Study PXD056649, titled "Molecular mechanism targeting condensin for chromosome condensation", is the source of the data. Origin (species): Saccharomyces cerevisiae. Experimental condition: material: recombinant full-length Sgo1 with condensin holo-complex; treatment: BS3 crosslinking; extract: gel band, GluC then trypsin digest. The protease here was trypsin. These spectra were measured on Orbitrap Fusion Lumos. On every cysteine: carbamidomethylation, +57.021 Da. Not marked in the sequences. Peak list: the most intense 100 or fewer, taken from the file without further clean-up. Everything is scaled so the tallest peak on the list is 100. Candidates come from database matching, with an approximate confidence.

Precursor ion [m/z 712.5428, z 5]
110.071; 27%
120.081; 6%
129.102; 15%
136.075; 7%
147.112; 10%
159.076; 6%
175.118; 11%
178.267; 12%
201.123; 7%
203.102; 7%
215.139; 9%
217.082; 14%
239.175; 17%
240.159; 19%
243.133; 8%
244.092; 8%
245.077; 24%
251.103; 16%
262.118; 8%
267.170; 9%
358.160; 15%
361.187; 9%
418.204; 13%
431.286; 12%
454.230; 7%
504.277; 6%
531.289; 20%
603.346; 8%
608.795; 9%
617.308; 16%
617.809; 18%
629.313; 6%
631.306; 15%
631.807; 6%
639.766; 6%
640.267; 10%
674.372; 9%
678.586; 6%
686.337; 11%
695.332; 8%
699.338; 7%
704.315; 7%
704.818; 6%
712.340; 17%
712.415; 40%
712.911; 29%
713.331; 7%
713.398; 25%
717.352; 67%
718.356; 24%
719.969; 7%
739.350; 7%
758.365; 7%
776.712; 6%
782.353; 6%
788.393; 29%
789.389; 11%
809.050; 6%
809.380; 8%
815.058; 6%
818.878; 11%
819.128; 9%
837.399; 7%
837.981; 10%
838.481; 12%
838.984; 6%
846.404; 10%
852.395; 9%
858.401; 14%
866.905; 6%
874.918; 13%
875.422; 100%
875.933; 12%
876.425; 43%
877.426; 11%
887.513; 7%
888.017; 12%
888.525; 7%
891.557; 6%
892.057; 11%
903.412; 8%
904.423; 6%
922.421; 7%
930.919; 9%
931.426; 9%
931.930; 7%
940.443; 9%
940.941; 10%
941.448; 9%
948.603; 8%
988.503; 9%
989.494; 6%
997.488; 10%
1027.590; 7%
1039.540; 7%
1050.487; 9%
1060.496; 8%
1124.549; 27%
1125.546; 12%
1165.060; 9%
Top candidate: DELVTHPHSQLNSGSEEKEPLNEISAGELNER (99%)
Mods: none
Formula: C148H236N44O58
Explained intensity: 44%
Organism: Saccharomyces cerevisiae
Peak annotations: {"110.071": "immonium H", "159.076": "SA internal", "175.118": "y1", "201.123": "VT internal", "215.139": "EL-28 internal", "217.082": "a2", "243.133": "EL internal", "244.092": "NE internal", "245.077": "b2", "358.160": "b3", "418.204": "y3", "454.230": "EPLN internal", "531.289": "y4", "629.313": "b11^2", "686.337": "b12^2", "695.332": "b6", "699.338": "y6-18", "717.352": "y6", "718.356": "y6 iso1", "758.365": "b14^2", "776.712": "b21^3", "788.393": "y7", "789.389": "y7 iso1", "858.401": "y8-17", "875.422": "y8", "876.425": "y8 iso1", "877.426": "y8 iso2", "922.421": "b17-17^2", "930.919": "b17^2", "931.426": "b17^2 iso1", "931.930": "b17^2 iso2", "988.503": "y9", "1050.487": "b19-18^2"}